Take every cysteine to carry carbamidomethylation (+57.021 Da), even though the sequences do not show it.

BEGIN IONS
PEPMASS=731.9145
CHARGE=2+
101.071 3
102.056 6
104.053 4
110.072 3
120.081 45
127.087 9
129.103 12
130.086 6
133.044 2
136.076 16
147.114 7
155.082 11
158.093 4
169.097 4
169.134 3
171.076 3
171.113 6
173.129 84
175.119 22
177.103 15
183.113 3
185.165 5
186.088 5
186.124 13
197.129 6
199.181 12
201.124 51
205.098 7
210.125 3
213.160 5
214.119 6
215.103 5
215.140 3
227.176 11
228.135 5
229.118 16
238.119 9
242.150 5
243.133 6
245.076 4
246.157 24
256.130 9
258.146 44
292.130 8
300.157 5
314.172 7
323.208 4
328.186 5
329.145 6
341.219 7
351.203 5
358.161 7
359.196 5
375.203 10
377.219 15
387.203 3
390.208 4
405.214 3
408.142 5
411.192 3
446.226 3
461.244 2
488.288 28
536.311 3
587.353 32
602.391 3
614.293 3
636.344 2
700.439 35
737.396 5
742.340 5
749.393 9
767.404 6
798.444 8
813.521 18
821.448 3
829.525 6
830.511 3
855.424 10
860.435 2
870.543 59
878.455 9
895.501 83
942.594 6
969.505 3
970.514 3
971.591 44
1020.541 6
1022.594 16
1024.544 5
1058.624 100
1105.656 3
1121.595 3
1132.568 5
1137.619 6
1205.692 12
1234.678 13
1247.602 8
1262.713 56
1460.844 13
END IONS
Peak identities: Imm-E (102.056) | Imm-F (120.081) | y1-17 (158.093) | LG internal (171.113) | a2 (173.129) | y1 (175.119) | GF-28 internal (177.103) | b2-18 (183.113) | LV-28 internal (185.165) | LL-28 internal (199.181) | b2 (201.124) | GF internal (205.098) | LV internal (213.160) | LE-28 internal (215.140) | LL internal (227.176) | LE internal (243.133) | y2 (246.157) | b3 (258.146) | GFS internal (292.130) | LEA internal (314.172) | STGL internal (359.196) | y3 (375.203) | a4 (377.219) | b4-18 (387.203) | b4 (405.214) | y4 (488.288) | y5 (587.353) | y6 (700.439) | y7 (813.521) | y8 (870.543) | y9 (971.591) | y10 (1058.624) | y11 (1205.692) | y12 (1262.713)
Best match: SLGFSTGLLVLEAR
Est. probability: 0.99
Other candidates: none close
Modified residues: none; Theoretical neutral mass: 1461.8191 Da; Matched intensity: 62%; Bonds covered: 12 of 13; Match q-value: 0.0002; Protein: FACT complex subunit (Tb03.5L5.860, Q580R3); Residues: 331-344; Measured neutral mass: 1461.814 Da

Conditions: The sample comes from Trypanosoma brucei. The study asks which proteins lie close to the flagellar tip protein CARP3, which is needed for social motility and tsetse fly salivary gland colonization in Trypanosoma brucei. Sample details: material: cells; time: bloodstream form. enzyme=trypsin. Spectra from Q Exactive. Multiply charged fragments may be listed at their singly charged m/z, since the data were charge-deconvoluted.